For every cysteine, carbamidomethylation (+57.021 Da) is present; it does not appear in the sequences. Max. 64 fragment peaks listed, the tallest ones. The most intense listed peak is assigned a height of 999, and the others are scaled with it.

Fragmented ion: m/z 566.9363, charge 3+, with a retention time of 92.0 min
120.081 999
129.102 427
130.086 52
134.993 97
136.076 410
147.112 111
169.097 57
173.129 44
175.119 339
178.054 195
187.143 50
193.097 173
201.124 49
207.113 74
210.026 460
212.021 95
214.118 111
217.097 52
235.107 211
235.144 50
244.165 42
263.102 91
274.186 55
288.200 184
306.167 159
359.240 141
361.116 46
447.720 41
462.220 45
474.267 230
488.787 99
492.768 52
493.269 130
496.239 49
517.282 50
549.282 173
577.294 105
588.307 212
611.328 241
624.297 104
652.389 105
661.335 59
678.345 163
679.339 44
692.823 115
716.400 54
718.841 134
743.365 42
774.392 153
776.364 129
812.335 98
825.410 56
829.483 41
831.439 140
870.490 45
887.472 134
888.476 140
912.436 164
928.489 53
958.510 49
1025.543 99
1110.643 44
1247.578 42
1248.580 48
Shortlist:
1) VNTHCEALYHDIAR, 0.99
PTMs: only the fixed ones
Formula: C72H111N23O23S
Backbone bonds with an ion: 10 of 13
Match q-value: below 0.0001
Measured neutral mass: 1697.787 Da
Order taken from the database: V1-N2, C5-E6, I12-A13
Fragment matches:
175.119 y1
359.240 y3
474.267 y4
611.328 y5
306.167 y5^2
774.392 y6
887.472 y7
958.510 y8
1247.578 y10
624.297 y10^2
692.823 y11^2
462.220 y11^3
214.118 b2
812.335 b7
361.116 internal CEA
136.076 Imm-Y
888.476 y7 iso1
1248.580 y10 iso1

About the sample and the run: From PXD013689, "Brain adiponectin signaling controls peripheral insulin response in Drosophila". The biological material was derived from Drosophila melanogaster. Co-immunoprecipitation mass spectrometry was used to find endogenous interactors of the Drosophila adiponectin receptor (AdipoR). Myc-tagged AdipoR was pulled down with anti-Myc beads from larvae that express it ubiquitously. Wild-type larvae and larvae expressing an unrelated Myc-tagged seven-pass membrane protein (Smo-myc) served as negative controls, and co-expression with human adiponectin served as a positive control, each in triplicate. The sample: material: whole larvae lysate; extract: anti-Myc immunoprecipitation. Digestion of the proteins employed trypsin. Instrument | Q Exactive.